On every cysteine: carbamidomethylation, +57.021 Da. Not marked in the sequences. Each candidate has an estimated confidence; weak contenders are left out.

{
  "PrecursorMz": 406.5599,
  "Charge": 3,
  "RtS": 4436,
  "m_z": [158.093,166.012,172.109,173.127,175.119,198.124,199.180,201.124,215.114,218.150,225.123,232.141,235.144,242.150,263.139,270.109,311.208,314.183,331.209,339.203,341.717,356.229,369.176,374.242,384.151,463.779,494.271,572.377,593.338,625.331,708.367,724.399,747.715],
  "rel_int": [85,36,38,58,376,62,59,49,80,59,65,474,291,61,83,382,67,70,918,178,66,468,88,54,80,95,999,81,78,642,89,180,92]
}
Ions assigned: y1+ at 175.119, y2+ at 232.141, y3+ at 331.209, y4+ at 494.271, y5+ at 593.338, y6+ at 708.367, b3+ at 356.229, b6+ at 625.331, b7+ at 724.399, y1-NH3+ at 158.093, y2-NH3+ at 215.114, y3-NH3+ at 314.183, b3-NH3+ at 339.203, internal VY-CO at 235.144, internal VY at 263.139, internal PGD at 270.109, internal PGDV at 369.176, internal NPGD at 384.151
ID: KLNPGDVYVGR [firm, 99%]
Molecular formula: C54H88N16O16
Theoretical neutral mass: 1216.6564 Da
Cleavages seen: 7 of 10
Measured neutral mass: 1216.658 Da
Stretches of unproven order: K1-N3, P4-G5

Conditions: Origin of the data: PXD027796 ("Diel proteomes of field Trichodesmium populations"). Experimental condition: organism: Trichodesmium; material: colonies of mixed morphology; setting: open ocean surface, subtropical Atlantic; extract: SDS protein extract, tryptic digest. Digestion: trypsin. Which instrument? Q Exactive HF.